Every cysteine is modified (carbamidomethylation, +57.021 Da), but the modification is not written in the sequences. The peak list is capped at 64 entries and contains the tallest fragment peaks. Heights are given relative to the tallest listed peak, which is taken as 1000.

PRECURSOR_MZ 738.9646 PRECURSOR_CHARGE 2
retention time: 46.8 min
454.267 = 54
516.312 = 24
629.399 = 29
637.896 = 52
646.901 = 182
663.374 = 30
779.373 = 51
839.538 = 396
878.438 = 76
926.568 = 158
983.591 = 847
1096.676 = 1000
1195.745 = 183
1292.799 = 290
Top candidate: AIPVIGSPLVELLR
How sure: near certain
PTMs: none
Molecular formula: C69H121N17O18
Theoretical neutral mass: 1475.9076 Da
Explained intensity: 95%
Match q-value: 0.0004
From protein: Cytochrome b6 (petB, P56773)
Position in protein: 157-170
Protein's organism: Arabidopsis thaliana
Assigned peaks:
454.267 = 54 int(PVIGS)
516.312 = 24 ?
629.399 = 29 y5
637.896 = 52 y12-18^2
646.901 = 182 y12^2
663.374 = 30 ?
779.373 = 51 ?
839.538 = 396 y7
878.438 = 76 ?
926.568 = 158 y8
983.591 = 847 y9
1096.676 = 1000 y10
1195.745 = 183 y11
1292.799 = 290 y12

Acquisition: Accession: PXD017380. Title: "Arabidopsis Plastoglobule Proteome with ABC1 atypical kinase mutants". Sample organism: Arabidopsis thaliana. Sample details: strain: Col-0; time: 2.5 weeks growth; medium: soil, 16 hour photoperiod. Digested with trypsin. The instrument used was Q Exactive.